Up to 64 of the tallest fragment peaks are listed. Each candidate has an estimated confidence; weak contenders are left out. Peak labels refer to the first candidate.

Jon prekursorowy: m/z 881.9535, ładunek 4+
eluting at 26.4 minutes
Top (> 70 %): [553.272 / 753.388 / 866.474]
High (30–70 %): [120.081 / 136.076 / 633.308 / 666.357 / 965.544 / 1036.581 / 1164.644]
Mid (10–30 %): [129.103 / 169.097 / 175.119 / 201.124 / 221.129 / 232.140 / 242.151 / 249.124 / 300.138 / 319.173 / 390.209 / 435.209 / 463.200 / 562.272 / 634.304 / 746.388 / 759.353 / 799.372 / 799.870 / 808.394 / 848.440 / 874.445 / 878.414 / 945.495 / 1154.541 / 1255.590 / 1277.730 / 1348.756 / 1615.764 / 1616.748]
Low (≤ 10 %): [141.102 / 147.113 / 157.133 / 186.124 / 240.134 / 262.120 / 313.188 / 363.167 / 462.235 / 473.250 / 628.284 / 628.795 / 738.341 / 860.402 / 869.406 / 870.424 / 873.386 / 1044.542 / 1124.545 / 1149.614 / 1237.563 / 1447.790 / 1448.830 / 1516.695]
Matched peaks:
175.119	y1 +R
232.140	y2 +G
319.173	y3 +S
390.209	y4 +A
553.272	y5 +Y
666.357	y6 +L
753.388	y7 +S
866.474	y8 +L
965.544	y9 +V
1036.581	y10 +A
1164.644	y11 +Q
1277.730	y12 +I
1348.756	y13 +A
878.414	b7
1154.541	b9 +FE
1255.590	b10 +T
628.284	b10(2+)
1516.695	b12 +FN
1615.764	b13 +V
808.394	b13(2+)
1124.545	b19(2+)
240.134	b2-H2O
860.402	b7-H2O
1237.563	b10-H2O
799.372	b13-H2O(2+)
799.870	b13-NH3(2+)
141.102	internal PA-CO
169.097	internal PA
201.124	internal LS
221.129	internal TF-CO
242.151	internal QI
249.124	internal TF
262.120	internal FN
300.138	internal PAM
313.188	internal AIQ
363.167	internal TFN
462.235	internal TFNV
463.200	internal PAMY
562.272	internal PAMYV
633.308	internal PAMYVA
120.081	Imm-F
136.076	Imm-Y
Rank 1: EKM[Oxidation]TQIMFETFNVPAMYVAIQAVLSLYASGR
Estimated confidence: 45%
Not ruled out: EKMTQIM[Oxidation]FETFNVPAMYVAIQAVLSLYASGR (confidence 45%)

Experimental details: Sample details: strain: H9c2. Peptides were produced with trypsin as the protease. The data were collected using HCD fragmentation.